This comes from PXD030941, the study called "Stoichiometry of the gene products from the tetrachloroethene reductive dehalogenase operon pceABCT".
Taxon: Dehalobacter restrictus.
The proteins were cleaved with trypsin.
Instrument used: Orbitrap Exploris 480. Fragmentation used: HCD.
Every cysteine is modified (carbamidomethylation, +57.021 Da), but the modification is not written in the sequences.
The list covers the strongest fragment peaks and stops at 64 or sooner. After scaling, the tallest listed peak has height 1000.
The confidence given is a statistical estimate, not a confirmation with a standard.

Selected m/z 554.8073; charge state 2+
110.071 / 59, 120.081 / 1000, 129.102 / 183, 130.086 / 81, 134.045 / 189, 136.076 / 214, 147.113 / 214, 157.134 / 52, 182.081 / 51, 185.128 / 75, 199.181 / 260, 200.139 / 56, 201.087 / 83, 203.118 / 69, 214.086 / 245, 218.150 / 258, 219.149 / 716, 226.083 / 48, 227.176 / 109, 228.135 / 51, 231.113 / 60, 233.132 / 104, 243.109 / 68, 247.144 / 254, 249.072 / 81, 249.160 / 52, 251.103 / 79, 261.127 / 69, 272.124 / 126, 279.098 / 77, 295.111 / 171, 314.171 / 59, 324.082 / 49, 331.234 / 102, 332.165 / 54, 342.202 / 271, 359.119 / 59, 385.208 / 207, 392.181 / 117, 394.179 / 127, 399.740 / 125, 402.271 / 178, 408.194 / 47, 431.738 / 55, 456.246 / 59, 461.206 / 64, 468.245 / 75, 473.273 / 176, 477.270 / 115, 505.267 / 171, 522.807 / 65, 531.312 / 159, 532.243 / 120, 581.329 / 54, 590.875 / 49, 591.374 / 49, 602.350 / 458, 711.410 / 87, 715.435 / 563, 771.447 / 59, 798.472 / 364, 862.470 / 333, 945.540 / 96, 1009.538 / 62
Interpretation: VFM(+15.99)LAEAIAK
Estimated probability: 99%
Modified residues: oxidation on M3
Chemical formula: C51H85N11O14S
Error: +0.2 ppm
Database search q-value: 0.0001
Species: Dehalobacter restrictus
Fragment matches: 120.081 = immonium F; 219.149 = a2; 715.435 = y7; 602.350 = y6; 798.472 = y8-64; 862.470 = y8; 218.150 = y2; 247.144 = b2; 147.113 = y1; 385.208 = int. LAEA; 129.102 = y1-18; 402.271 = y4; 295.111 = int. FM(+15.99); 531.312 = y5; 394.179 = b3; 272.124 = int. AEA; 399.740 = y8-64^2; 233.132 = int. M(+15.99)L-28; 331.234 = y3; 945.540 = y9-64; 201.087 = int. AE; 130.086 = y1-17; 185.128 = int. LA; 261.127 = int. M(+15.99)L; 522.807 = p-64^2; 461.206 = int. M(+15.99)LAE; 1009.538 = y9; 314.171 = int. LAE; 200.139 = y2-18; 431.738 = y8^2; 332.165 = int. M(+15.99)LA; 157.134 = int. LA-28; 408.194 = int. FM(+15.99)L